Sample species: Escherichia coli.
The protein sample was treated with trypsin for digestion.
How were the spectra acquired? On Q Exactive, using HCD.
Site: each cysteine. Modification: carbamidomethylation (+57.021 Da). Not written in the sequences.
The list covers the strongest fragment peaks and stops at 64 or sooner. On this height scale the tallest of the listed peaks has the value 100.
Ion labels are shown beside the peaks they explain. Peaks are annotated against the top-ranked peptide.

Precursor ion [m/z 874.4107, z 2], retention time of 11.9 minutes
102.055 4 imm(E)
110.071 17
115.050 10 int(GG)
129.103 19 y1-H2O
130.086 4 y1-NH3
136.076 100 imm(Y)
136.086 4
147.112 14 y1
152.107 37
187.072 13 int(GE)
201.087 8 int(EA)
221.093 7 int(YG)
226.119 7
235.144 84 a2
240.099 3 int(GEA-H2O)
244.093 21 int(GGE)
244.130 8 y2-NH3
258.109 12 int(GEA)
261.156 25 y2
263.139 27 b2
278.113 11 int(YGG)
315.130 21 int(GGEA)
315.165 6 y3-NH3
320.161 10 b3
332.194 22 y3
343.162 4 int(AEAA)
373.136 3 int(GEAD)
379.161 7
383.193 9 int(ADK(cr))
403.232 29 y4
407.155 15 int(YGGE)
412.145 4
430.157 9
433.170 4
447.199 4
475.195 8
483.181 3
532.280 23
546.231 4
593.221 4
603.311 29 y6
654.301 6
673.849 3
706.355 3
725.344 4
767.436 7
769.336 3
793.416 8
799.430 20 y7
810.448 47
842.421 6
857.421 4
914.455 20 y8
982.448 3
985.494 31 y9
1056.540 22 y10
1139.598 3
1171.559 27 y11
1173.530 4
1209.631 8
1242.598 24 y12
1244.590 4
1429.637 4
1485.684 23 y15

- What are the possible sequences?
  VYGGEADAADK(cr)AEAANK
Reliability: 0.99
Runners-up: none found

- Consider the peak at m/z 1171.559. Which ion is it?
  The peak at m/z 1171.559 is the ion y11, which here means the last 11 residues (DAADKAEAANK), charge 1+.

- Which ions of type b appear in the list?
  b2 and b3.